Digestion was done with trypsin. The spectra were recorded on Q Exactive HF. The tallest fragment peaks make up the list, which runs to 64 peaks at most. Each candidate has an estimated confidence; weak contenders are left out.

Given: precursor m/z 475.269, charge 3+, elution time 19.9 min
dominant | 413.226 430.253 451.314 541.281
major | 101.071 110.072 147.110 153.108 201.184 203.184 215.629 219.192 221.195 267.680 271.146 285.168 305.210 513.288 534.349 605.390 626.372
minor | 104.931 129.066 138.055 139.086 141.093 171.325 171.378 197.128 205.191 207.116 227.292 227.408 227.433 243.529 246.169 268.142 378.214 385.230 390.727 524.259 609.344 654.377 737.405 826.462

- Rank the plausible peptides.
  RQQQLTAM[Oxidation]K[iTRAQ8plex]
ID confidence: high, 99%

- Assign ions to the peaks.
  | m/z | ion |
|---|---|
| 451.314 | y1 |
| 285.168 | b2 |
| 413.226 | b3 |
| 207.116 | b3++ |
| 541.281 | b4 |
| 271.146 | b4++ |
| 654.377 | b5 |
| 378.214 | b6++ |
| 826.462 | b7 |
| 605.390 | y3-CH4SO |
| 268.142 | b2-NH3 |
| 524.259 | b4-NH3 |
| 737.405 | b6-H2O |
| 385.230 | a3 |
| 513.288 | a4 |
| 626.372 | a5 |
| 101.071 | imm(Q) |

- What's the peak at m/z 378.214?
  The peak at m/z 378.214 is b6++: the first 6 residues (RQQQLT), charge 2+.

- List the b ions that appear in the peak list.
  b2, b3, b4, b5, b6 and b7.